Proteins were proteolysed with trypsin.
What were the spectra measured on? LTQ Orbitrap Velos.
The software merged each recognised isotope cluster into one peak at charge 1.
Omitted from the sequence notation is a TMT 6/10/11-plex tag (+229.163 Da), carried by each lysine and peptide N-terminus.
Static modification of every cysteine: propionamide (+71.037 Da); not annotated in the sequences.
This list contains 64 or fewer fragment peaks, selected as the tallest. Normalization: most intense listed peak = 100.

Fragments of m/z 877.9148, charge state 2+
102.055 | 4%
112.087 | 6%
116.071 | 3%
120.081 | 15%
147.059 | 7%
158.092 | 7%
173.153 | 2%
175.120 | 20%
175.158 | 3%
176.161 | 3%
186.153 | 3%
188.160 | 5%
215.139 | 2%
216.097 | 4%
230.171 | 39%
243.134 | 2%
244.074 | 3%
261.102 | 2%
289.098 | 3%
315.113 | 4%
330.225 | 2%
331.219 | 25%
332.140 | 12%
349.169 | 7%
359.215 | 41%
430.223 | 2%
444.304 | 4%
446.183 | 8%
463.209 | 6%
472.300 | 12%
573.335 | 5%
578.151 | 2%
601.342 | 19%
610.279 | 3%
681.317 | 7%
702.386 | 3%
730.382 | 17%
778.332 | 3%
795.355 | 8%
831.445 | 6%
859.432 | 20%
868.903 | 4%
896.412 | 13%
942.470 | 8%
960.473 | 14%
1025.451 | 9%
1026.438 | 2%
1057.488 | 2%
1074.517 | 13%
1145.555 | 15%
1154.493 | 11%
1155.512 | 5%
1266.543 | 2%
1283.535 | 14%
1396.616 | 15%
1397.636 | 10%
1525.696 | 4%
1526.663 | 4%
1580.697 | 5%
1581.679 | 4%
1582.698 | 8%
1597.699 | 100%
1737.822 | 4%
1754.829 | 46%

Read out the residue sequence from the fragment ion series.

The precursor m/z of 877.9148 at charge 2+ translates to a neutral mass of 1753.815 Da.

y ladder as read from the C-terminus, with water plus a proton (19.018) as the base:
y1 175.120: +156.102 = R
y2 349.169: +174.049 = C(+71.04)
y3 463.209: +114.040 = N
y4 610.279: +147.070 = F
y5 681.317: +71.038 = A
y6 795.355: +114.038 = N
y7 896.412: +101.057 = T
y8 1025.451: +129.039 = E
y9 1154.493: +129.042 = E
y10 1283.535: +129.042 = E
y11 1396.616: +113.081 = L/I
Step from the final y ion to the whole peptide (MH+): 358.21 = E with the terminal +229.16

Starting from a proton (1.007), the b series reads from the N-terminus:
b1 359.215: +358.208 = E with the terminal +229.16
b2 472.300: +113.085 = L/I
b3 601.342: +129.042 = E
b4 730.382: +129.040 = E
b5 859.432: +129.050 = E
b6 960.473: +101.041 = T
b7 1074.517: +114.044 = N
b8 1145.555: +71.038 = A
b 1580.697: +435.142 = an unresolved gap
Step from the final b ion to the whole peptide (MH+ - H2O): 156.11 = R

So the match is ELEEETNAFNCR, and its mass works out to 1753.814 Da. The ladders do not distinguish L from I.

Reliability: very high, 99%
Peaks accounted for: 1754.829 [p]; 359.215 [b1]; 230.171 [tag ion]; 331.219 [a1]; 859.432 [b5]; 175.120 [y1]; 601.342 [b3]; 730.382 [b4]; 1396.616 [y11]; 1145.555 [b8]; 120.081 [immonium F]; 1283.535 [y10]; 960.473 [b6]; 896.412 [y7]; 1074.517 [b7]; 332.140 [y2-17]; 472.300 [b2]; 1154.493 [y9]; 1025.451 [y8]; 446.183 [y3-17]; 942.470 [b6-18]; 795.355 [y6]; 681.317 [y5]; 158.092 [y1-17]; 349.169 [y2]; 112.087 [immonium R-17]; 463.209 [y3]; 1580.697 [b11]; 444.304 [a2]; 102.055 [immonium E]; 216.097 [int(TN)]; 868.903 [p-18^2]; 610.279 [y4]; 289.098 [int(NC)]; 702.386 [a4]; 778.332 [y6-17]; 243.134 [int(LE)]; 1057.488 [b7-17]; 261.102 [int(NC-28)]; 215.139 [int(LE-28)]